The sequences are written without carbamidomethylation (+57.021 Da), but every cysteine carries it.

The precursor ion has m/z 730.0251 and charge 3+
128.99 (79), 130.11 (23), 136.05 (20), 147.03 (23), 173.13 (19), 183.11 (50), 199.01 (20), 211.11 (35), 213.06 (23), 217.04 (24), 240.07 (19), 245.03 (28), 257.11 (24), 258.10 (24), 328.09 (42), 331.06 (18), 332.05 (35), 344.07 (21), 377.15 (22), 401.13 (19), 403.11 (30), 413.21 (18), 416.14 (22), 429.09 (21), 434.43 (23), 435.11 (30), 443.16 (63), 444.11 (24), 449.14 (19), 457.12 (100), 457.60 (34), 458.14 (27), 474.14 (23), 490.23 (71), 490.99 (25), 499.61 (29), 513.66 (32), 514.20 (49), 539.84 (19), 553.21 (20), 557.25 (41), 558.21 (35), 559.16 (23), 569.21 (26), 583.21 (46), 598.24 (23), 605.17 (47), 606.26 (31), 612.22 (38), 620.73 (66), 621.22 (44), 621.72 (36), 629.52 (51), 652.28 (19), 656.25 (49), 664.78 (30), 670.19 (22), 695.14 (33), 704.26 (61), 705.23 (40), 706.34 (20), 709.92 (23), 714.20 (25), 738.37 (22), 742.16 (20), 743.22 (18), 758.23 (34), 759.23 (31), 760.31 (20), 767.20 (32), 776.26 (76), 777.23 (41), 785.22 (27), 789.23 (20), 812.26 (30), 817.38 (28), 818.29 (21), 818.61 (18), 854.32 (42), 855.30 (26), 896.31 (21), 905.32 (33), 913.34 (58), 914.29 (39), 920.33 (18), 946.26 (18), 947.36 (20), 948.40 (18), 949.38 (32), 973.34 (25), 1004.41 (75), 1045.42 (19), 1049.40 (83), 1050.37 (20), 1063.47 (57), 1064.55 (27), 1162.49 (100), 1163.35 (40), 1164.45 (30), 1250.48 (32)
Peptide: KDTETSNHLVDMIVDSAGQK
P(correct): 99%
Molecular formula: C90H150N26O35S
Calculated monoisotopic mass: 2187.0478 Da
Share of listed intensity explained: 36%
Protein: 6-phosphogluconate dehydrogenase, decarboxylating (Tery_1834, Q114I4)
Position in protein: 243-262
Species: Trichodesmium erythraeum
Matched peaks:
128.99: y1-H2O
147.03: y1
173.13: b3 2+
257.11: y2-H2O
328.09: b3-NH3
332.05: y3
403.11: y4
457.12: b8 2+ or b4-NH3
474.14: b4
490.23: y5
513.66: b9 2+
605.17: y6
620.73: b11 2+
704.26: y7
758.23: b7-H2O
776.26: b7
777.23: b7 M+1
817.38: y8
896.31: b8-NH3
913.34: b8
914.29: b8 M+1
1045.42: y10-H2O
1063.47: y10
1064.55: y10 M+1
1162.49: y11
1163.35: y11 M+1

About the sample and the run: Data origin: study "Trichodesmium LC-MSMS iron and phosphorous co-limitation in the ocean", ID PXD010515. The origin of the sample is Trichodesmium erythraeum IMS101. Proteolysis: trypsin. MS instrument: Orbitrap Fusion. Low-resolution MS/MS; allow 0.5 m/z on fragment masses.